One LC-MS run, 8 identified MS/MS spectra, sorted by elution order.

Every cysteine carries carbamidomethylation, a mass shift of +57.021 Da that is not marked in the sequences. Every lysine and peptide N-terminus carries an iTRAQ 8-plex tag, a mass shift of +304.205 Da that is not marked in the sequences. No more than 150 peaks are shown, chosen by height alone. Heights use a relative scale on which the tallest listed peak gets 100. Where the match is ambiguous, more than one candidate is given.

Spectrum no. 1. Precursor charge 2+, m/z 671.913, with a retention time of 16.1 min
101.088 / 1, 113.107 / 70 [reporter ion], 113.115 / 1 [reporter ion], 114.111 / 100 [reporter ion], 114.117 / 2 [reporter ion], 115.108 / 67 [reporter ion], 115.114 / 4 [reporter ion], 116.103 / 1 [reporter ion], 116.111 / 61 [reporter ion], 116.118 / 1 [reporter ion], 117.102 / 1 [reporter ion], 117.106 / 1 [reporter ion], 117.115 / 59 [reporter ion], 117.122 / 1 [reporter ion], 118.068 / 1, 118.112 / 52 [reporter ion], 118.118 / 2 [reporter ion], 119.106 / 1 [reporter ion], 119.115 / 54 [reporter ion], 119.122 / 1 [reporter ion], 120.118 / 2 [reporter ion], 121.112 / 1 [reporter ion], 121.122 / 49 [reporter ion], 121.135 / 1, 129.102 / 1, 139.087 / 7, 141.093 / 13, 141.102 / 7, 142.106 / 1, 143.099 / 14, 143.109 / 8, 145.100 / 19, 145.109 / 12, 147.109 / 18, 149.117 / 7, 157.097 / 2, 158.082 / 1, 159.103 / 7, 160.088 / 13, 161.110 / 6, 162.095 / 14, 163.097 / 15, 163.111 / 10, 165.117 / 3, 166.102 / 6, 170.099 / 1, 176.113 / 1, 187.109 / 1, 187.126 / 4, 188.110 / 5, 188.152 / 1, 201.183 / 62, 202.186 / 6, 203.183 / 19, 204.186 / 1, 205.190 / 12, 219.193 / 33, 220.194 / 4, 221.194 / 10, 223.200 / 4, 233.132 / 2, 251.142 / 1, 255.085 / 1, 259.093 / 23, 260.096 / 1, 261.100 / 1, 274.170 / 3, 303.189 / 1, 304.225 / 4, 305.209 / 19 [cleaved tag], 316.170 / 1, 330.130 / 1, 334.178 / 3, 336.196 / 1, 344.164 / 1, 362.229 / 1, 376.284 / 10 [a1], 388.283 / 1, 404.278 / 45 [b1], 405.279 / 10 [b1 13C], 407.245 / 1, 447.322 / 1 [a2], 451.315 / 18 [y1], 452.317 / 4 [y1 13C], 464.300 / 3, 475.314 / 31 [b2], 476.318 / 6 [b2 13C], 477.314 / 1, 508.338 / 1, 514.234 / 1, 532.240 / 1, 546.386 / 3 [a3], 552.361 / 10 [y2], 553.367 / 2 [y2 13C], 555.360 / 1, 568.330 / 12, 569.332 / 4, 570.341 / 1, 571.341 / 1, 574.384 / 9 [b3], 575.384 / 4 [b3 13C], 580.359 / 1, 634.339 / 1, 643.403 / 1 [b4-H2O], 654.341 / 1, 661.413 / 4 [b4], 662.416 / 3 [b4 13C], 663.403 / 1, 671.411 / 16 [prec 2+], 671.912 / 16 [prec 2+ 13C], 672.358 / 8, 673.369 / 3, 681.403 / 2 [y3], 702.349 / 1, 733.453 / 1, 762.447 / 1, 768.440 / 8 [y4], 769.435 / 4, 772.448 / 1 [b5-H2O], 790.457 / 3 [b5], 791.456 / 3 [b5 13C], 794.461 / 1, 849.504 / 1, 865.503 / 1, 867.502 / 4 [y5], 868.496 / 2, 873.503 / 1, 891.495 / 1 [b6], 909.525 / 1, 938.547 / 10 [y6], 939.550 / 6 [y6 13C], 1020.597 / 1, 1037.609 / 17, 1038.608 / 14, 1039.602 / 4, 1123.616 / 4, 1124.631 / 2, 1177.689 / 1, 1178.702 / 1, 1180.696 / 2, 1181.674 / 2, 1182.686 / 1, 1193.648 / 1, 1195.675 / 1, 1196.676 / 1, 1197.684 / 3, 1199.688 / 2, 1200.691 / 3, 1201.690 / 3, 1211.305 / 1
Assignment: VAVSETK via the M+1 peak
Assignment confidence: 0.99
Modified residues: only the fixed ones
Formula: C45[13C]14H104N14[15N]2O18
Backbone bonds with an ion: 6 of 6

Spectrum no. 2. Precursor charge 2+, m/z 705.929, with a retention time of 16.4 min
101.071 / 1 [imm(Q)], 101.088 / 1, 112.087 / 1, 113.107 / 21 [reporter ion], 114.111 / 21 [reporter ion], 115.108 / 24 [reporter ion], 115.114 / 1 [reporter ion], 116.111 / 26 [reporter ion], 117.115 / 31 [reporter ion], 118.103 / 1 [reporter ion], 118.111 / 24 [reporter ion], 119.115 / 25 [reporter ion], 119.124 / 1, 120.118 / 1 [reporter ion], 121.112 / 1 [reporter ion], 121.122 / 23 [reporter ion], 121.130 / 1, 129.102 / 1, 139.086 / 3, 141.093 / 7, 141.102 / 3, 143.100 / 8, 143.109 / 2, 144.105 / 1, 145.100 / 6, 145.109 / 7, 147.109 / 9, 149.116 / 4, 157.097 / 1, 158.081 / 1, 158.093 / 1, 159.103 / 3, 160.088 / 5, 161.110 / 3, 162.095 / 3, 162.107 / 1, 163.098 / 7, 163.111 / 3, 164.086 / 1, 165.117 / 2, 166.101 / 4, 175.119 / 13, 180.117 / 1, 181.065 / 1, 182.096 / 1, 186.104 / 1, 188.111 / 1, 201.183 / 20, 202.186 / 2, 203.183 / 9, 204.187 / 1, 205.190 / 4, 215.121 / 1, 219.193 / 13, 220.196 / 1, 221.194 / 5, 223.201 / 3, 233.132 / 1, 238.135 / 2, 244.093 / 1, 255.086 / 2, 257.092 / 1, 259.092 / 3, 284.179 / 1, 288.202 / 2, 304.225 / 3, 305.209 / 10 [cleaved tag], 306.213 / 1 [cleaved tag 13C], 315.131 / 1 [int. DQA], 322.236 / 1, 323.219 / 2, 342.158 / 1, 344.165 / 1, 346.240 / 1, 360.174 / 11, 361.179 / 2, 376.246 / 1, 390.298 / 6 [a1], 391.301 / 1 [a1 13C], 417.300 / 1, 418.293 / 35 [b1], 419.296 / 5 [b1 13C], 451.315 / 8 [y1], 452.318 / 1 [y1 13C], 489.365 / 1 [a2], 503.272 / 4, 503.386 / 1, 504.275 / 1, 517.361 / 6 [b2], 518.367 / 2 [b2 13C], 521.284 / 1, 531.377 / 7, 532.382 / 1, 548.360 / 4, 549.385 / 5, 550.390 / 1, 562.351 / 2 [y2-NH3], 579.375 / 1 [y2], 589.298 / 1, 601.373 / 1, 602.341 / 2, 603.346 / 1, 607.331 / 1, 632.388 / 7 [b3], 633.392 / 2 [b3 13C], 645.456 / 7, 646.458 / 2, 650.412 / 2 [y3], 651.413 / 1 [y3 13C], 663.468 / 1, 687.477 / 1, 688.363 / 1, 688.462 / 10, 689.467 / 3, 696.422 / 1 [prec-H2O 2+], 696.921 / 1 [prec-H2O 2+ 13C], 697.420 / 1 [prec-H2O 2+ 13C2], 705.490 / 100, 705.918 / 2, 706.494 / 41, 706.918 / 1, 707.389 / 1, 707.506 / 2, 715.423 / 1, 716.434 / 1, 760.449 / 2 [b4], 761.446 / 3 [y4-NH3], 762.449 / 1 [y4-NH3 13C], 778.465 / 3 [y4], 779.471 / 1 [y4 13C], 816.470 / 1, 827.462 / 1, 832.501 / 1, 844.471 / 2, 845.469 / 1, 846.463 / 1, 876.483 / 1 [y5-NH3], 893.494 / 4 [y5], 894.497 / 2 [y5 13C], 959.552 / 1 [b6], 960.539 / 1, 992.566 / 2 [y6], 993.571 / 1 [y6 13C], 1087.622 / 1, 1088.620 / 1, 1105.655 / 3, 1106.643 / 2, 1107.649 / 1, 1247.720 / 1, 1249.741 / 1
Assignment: IVDQAQK via the M+1 peak
Assignment confidence: 0.99
Modified residues: only the fixed ones
Formula: C48[13C]14H108N16[15N]2O18
Backbone bonds with an ion: 6 of 6

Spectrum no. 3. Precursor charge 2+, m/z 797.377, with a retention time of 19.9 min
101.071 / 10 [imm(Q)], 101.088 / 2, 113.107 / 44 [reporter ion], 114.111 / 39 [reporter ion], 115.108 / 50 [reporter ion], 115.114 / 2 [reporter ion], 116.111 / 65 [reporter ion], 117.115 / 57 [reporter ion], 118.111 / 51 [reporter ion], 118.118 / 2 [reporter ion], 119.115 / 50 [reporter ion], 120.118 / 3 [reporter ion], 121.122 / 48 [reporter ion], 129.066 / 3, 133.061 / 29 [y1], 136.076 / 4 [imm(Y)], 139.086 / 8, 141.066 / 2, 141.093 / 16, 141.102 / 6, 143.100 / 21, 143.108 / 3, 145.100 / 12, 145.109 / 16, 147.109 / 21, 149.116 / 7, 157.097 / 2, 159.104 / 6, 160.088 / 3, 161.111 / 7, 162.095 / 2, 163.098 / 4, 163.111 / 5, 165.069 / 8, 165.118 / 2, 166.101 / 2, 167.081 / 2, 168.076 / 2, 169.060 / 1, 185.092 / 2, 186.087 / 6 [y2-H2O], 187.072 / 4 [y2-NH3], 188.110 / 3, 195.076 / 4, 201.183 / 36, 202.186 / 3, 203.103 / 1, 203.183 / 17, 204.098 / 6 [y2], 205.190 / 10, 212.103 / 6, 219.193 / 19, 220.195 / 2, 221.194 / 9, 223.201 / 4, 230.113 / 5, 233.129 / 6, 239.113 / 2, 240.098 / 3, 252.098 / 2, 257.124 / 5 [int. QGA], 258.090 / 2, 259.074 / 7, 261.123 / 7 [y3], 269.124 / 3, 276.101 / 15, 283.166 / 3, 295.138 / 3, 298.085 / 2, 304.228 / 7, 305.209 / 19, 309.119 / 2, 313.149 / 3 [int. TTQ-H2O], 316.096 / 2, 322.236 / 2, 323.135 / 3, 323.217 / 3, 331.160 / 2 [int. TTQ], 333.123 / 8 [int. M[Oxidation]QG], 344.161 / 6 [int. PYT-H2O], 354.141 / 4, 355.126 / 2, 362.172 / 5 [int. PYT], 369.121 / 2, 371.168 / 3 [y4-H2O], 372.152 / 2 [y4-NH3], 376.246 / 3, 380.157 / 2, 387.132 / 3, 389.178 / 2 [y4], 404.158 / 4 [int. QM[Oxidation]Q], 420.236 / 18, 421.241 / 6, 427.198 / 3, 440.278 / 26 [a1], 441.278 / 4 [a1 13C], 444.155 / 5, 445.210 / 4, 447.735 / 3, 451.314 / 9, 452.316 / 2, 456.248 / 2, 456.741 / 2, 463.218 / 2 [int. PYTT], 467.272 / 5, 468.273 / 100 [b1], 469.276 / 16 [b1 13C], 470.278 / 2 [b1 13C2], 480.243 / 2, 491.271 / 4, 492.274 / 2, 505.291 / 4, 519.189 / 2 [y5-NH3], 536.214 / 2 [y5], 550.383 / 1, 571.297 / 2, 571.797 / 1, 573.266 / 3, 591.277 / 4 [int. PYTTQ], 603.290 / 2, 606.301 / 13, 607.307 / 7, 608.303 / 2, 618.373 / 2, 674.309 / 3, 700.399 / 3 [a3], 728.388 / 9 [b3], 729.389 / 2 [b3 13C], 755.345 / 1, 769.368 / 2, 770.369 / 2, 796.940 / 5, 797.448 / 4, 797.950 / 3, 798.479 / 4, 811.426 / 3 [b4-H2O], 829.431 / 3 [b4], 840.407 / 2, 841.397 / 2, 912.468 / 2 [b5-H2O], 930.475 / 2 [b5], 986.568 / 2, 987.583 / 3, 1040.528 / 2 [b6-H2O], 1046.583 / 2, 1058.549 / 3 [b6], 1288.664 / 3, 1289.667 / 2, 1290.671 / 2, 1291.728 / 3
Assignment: YPYTTQM[Oxidation]QGAN
Assignment confidence: 0.99
Modified residues: oxidation on M7
Formula: C62[13C]7H104N17[15N]O23S
Backbone bonds with an ion: 9 of 10
Cleavage: one end was not made by the enzyme

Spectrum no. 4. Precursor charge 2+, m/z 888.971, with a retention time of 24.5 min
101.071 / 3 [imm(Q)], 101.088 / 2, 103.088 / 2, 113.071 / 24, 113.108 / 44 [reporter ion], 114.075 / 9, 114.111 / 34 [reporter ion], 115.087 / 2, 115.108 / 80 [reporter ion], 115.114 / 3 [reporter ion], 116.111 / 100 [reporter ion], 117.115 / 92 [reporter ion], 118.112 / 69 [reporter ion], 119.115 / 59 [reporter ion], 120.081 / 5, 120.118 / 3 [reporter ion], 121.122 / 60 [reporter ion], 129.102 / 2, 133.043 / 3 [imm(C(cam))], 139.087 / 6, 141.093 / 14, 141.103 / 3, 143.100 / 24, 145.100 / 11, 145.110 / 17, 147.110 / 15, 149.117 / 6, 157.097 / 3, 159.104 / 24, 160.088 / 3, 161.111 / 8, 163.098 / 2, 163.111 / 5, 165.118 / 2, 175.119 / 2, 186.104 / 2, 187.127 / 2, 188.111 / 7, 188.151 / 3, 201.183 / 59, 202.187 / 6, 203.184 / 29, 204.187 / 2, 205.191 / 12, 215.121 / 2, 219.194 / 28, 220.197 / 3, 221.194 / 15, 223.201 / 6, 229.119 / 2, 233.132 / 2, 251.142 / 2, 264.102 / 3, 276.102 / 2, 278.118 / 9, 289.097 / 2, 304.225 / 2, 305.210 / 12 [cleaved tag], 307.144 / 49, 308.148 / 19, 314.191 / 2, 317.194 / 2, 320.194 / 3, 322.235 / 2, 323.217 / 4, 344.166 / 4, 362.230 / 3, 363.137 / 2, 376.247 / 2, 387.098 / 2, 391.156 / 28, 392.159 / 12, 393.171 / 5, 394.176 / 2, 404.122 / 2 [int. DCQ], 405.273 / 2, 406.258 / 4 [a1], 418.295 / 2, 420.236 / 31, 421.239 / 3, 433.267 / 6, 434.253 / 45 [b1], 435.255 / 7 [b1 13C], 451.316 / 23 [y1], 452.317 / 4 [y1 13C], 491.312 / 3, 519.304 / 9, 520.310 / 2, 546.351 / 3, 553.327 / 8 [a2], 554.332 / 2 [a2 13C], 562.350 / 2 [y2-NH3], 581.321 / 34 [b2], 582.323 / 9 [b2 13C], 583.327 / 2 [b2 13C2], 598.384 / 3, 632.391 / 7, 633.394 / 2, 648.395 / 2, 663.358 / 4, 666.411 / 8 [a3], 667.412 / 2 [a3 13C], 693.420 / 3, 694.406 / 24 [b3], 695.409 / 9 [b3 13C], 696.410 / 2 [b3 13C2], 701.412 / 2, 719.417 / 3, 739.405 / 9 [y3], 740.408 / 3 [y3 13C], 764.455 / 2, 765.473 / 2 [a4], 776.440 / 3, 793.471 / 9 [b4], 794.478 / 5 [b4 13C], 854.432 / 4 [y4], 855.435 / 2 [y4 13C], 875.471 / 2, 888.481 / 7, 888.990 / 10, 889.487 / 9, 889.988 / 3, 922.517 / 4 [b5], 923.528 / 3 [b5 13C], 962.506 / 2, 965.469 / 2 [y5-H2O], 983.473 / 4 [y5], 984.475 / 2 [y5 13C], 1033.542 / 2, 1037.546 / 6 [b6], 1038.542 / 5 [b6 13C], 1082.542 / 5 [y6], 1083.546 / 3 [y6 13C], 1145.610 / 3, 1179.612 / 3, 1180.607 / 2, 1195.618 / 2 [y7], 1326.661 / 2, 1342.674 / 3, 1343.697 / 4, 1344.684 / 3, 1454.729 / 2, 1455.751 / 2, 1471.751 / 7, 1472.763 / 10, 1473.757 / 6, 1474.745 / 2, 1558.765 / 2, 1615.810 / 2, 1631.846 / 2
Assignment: EFIVEDCQK via the M+1 peak
Assignment confidence: 0.99
Modified residues: only the fixed ones
Formula: C64[13C]14H126N18[15N]2O24S
Backbone bonds with an ion: 7 of 8

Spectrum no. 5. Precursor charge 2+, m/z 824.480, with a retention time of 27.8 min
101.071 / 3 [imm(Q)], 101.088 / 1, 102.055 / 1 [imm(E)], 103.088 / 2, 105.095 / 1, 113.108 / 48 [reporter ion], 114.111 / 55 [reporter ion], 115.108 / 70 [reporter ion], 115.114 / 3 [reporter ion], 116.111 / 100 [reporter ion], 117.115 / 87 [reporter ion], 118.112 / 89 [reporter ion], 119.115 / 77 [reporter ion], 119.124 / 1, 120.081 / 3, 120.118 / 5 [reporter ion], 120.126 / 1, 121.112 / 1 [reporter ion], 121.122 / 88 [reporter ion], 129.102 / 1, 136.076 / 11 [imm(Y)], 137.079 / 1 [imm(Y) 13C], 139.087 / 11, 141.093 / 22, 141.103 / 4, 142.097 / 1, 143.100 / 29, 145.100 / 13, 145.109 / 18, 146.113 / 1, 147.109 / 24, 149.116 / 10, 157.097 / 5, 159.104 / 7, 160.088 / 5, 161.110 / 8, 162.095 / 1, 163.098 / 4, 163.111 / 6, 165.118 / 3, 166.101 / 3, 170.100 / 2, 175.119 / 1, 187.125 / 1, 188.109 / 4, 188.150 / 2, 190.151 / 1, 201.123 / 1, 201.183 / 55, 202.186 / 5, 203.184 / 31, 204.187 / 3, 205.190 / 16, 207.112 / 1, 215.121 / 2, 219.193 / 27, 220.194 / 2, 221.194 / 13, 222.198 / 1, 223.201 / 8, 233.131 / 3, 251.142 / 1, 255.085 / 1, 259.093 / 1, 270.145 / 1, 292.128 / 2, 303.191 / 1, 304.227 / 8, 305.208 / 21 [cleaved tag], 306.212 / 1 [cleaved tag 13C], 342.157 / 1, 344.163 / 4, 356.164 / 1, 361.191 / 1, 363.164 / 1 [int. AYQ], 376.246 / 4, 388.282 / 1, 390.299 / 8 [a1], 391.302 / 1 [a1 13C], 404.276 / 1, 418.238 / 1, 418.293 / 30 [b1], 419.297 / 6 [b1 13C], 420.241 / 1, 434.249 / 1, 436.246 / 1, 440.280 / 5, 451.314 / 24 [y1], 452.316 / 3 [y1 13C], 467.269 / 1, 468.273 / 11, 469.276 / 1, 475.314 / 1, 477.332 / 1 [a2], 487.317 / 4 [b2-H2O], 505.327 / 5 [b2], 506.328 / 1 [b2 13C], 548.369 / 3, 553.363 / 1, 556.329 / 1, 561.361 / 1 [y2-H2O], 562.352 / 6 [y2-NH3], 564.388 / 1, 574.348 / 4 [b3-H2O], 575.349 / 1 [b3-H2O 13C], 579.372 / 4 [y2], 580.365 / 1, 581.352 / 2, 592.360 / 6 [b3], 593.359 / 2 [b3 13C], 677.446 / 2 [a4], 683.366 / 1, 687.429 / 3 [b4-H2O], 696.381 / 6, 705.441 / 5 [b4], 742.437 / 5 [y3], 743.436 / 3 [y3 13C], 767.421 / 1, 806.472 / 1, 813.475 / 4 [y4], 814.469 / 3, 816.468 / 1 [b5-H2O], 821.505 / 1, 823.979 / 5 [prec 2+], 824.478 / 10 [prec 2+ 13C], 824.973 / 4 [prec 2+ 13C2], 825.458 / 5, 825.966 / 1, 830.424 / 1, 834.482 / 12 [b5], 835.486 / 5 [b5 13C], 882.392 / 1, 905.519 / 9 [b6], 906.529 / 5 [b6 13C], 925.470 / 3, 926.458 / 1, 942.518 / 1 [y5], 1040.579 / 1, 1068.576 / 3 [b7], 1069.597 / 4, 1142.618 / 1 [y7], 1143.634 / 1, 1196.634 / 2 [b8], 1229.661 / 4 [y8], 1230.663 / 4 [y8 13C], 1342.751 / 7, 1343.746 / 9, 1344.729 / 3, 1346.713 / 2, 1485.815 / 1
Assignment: ISSLEAYQK via the M+1 peak
Assignment confidence: 0.99
Modified residues: only the fixed ones
Formula: C60[13C]14H123N17[15N]2O22
Backbone bonds with an ion: 8 of 8

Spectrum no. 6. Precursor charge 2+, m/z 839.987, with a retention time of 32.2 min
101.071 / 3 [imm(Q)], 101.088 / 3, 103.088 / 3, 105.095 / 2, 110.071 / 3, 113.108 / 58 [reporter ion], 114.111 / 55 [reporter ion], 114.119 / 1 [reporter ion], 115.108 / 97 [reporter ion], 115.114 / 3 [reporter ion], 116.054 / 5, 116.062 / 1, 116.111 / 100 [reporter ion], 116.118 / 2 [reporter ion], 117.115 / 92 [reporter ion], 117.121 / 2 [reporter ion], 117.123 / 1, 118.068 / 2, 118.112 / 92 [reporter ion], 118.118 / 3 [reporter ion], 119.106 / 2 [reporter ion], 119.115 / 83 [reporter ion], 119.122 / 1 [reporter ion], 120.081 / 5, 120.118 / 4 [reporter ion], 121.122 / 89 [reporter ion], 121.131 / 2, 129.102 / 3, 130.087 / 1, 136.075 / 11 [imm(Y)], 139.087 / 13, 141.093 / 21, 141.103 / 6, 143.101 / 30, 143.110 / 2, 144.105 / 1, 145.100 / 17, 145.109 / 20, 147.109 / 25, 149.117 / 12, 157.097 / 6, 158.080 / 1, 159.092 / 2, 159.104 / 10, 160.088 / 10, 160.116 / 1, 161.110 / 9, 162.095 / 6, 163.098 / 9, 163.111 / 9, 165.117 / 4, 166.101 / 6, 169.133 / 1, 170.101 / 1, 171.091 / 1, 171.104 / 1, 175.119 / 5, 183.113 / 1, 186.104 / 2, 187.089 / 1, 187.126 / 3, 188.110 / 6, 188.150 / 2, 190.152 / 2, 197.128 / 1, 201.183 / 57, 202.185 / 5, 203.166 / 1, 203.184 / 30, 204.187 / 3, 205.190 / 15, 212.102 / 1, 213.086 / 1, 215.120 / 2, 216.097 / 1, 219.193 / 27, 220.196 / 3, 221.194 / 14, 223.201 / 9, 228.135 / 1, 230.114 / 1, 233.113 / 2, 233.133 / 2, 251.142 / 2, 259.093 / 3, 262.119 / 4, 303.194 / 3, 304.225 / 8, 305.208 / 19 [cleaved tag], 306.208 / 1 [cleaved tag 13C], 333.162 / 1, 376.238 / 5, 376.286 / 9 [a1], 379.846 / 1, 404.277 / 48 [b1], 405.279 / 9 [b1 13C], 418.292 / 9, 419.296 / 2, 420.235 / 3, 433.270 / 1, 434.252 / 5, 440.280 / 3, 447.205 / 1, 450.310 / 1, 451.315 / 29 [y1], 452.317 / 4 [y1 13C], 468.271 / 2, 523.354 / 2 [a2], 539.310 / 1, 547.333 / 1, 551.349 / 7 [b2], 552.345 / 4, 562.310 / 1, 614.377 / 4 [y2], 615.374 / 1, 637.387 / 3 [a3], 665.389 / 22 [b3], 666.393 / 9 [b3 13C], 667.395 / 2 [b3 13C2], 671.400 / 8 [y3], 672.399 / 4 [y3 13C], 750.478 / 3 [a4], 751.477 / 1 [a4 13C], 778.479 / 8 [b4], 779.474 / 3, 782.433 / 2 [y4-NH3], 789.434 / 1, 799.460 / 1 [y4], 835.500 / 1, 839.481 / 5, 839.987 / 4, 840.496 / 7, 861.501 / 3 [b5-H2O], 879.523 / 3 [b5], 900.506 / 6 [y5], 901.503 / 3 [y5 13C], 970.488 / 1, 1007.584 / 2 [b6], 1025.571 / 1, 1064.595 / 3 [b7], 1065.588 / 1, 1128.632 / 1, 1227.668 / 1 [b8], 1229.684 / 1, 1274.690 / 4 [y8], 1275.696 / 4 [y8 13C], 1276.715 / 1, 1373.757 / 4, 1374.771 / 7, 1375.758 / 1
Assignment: VFNITQGYK via the M+1 peak
Assignment confidence: 0.99
Modified residues: only the fixed ones
Formula: C64[13C]14H124N18[15N]2O20
Backbone bonds with an ion: 8 of 8

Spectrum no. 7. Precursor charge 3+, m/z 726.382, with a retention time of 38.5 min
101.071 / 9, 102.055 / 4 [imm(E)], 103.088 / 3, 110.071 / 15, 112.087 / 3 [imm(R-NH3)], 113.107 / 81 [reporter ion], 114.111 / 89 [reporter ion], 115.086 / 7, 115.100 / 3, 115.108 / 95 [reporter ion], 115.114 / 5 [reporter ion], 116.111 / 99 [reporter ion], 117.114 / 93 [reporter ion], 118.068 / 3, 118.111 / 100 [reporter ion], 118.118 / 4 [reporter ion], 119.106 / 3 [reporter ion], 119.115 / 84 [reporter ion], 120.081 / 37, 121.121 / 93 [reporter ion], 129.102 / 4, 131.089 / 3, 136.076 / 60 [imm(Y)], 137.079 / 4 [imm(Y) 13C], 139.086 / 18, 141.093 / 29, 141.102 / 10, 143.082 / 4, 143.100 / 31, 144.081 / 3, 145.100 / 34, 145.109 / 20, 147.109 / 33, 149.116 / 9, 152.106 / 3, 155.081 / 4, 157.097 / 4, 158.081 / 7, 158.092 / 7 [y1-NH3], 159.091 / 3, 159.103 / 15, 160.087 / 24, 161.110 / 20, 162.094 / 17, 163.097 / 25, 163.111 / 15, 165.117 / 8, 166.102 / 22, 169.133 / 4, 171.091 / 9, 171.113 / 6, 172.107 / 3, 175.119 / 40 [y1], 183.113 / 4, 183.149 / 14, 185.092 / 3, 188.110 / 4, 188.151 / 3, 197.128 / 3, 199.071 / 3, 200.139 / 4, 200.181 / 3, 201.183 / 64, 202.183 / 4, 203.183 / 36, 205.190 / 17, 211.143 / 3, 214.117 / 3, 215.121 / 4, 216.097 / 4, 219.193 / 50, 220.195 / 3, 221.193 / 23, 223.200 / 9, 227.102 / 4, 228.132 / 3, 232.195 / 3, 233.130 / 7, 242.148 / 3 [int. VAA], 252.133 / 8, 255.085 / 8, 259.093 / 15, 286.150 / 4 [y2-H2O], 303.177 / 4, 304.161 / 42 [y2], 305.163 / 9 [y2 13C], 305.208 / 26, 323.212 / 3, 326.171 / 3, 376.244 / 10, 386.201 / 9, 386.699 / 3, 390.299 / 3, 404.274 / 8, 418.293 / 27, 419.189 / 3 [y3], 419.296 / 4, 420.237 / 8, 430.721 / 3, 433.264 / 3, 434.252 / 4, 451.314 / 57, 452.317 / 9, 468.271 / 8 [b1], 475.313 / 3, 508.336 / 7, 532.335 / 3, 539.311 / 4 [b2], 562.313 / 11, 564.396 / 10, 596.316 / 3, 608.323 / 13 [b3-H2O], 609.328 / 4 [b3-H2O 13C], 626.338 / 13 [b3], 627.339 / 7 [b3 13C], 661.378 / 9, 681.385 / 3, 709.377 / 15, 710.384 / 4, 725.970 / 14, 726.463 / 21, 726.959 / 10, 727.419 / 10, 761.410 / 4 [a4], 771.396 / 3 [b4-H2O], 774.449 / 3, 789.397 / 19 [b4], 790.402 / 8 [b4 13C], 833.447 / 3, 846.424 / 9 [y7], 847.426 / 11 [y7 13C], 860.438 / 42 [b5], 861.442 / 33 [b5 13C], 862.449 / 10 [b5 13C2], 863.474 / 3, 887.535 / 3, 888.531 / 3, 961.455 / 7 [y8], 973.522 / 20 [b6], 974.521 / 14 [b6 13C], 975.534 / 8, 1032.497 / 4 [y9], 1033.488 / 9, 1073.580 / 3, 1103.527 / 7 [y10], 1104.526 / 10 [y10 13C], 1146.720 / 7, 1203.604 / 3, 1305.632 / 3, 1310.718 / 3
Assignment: YASYALVAADTNVLDER via the M+2 peak
Assignment confidence: 0.99
Modified residues: only the fixed ones
Formula: C89[13C]7H151N24[15N]O32
Backbone bonds with an ion: 13 of 16

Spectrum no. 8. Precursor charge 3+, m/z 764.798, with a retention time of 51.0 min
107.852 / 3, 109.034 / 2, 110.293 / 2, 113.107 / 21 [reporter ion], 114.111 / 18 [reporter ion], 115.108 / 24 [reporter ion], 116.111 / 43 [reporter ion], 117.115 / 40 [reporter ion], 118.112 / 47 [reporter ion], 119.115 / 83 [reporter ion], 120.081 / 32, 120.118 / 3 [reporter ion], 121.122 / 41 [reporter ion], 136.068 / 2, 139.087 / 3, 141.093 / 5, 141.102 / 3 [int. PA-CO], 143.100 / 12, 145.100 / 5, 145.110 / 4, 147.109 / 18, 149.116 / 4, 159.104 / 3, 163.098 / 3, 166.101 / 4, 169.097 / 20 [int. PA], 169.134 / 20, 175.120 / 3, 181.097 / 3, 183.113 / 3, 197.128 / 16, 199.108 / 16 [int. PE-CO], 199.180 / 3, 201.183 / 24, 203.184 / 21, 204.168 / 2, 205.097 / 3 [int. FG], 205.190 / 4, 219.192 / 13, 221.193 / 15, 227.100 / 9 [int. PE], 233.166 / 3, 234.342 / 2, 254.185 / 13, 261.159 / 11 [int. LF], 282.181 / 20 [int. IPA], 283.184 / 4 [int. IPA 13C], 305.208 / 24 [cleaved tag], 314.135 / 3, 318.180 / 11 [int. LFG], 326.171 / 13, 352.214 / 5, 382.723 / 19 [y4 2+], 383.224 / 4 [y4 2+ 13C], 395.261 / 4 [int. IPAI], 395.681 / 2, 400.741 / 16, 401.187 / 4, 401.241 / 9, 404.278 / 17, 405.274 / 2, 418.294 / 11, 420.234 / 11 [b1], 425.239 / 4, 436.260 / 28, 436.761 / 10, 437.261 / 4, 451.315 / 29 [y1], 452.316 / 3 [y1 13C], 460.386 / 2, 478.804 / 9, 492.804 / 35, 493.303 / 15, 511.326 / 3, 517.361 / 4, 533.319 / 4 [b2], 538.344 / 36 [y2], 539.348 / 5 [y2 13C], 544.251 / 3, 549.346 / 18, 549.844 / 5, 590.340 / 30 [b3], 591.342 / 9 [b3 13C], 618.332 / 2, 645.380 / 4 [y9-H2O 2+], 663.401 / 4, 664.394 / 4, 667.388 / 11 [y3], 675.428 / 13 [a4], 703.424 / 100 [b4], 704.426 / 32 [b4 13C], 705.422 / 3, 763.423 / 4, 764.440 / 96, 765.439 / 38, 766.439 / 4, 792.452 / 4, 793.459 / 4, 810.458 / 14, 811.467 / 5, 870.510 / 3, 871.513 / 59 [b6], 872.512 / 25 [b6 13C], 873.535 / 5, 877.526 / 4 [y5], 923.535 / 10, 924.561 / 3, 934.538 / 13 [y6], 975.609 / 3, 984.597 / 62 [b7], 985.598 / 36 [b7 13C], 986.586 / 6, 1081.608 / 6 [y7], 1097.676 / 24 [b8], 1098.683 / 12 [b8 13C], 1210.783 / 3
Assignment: DLGIPAIILFGLPESK via the M+1 peak
Assignment confidence: 0.99
Modified residues: only the fixed ones
Formula: C94[13C]14H179N23[15N]2O28
Backbone bonds with an ion: 14 of 15

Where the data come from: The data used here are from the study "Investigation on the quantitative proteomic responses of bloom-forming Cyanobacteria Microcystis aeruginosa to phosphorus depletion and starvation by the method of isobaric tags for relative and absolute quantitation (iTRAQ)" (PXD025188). Sample species: Microcystis aeruginosa. Sample details: strain: FACHB-905; material: cells; medium: BG-11 with varied phosphorus; time: 7 days; mixed conditions: phosphorus 5.4 mg/L (2 replicates), 0.054 mg/L (3 replicates), 0 mg/L (3 replicates); fraction: SCX fraction 7. Protease for the digest: trypsin. Instrument and fragmentation method: Q Exactive HF, HCD.